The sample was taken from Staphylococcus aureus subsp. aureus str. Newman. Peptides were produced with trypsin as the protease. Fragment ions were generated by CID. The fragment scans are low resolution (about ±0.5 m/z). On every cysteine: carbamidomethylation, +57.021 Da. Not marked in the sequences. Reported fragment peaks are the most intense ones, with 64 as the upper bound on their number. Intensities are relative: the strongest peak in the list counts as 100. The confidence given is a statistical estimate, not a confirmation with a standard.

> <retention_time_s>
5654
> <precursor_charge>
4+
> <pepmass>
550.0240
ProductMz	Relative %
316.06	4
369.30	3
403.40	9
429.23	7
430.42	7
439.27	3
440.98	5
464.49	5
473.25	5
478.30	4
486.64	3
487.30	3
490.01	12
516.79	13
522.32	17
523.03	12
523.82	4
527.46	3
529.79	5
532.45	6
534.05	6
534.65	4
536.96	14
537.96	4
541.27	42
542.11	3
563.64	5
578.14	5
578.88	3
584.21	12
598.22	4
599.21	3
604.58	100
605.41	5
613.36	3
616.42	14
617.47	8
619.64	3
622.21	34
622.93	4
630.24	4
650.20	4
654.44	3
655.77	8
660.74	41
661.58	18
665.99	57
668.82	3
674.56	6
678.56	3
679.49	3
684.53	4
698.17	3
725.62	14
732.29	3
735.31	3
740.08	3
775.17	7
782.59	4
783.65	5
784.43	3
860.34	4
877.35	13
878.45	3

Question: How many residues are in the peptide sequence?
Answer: Its length is 19 residues.

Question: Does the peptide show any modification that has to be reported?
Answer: No modifications to list.

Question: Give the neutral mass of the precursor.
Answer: Using (m/z − 1.00728) × 4, the mass is 2196.067 Da.

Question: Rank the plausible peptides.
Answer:
- DSMNWNEITQGIEHIPGKK [0.99]

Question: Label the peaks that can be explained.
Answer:
* 403.40 = y11+++
* 429.23 = y4
* 490.01 = y9++
* 522.32 = y14+++
* 584.21 = y15+++
* 604.58 = y11++
* 622.21 = y16+++
* 660.74 = y12++
* 665.99 = y17+++
* 725.62 = y13++
* 877.35 = b7
* 878.45 = b7 isotope

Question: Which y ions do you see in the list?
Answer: y4, y9, y11, y12, y13, y14, y15, y16 and y17.

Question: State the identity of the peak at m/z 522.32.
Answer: The peak at m/z 522.32 comes from y14+++, that is, the last 14 residues (NEITQGIEHIPGKK), charge 3+.